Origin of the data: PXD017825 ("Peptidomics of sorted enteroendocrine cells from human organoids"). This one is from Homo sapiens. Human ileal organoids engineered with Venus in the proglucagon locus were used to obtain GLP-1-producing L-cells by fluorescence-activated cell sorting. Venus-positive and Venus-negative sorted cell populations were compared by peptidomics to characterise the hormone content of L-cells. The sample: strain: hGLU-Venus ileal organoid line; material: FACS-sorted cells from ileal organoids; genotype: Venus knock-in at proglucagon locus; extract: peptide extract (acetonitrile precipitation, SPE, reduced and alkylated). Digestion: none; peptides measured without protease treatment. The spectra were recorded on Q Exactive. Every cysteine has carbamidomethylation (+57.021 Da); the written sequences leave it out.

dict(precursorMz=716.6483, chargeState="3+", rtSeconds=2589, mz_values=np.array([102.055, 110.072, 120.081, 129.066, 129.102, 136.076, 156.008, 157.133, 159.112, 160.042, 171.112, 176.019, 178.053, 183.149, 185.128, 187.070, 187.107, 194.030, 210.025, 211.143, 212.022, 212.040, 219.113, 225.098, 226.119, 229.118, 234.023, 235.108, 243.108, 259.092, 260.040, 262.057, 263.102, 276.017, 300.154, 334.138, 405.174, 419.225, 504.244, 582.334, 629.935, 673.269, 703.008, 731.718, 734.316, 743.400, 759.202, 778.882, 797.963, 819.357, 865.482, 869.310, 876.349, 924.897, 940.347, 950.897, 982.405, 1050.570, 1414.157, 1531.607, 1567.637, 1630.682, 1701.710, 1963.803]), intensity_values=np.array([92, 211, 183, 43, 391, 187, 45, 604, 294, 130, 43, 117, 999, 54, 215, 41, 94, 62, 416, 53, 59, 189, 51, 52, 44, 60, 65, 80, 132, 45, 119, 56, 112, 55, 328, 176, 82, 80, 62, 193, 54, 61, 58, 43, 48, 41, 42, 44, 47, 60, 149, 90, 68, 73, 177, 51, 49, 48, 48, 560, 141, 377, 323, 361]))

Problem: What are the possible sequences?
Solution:
1. ALDFAVGEYNKASNDM(ox)YHS, almost certain

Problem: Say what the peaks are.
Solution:
102.055  immonium E
110.072  immonium H
120.081  immonium F
136.076  immonium Y
157.133  a2
171.112  int. AV
185.128  b2
187.070  int. GE
219.113  int. FA
225.098  y2-H2O
229.118  int. LD
235.108  int. DF-CO
243.108  y2
263.102  int. DF
300.154  b3
334.138  int. DFA
673.269  y11^2+
869.310  y7
876.349  y8-CH4SO
924.897  y16^2+
940.347  y8
982.405  y17^2+
1531.607  y13
1630.682  y14
1701.710  y15
1963.803  y17

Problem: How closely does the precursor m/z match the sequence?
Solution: m/z calculated: 716.6495. Resulting error: -1.6 ppm.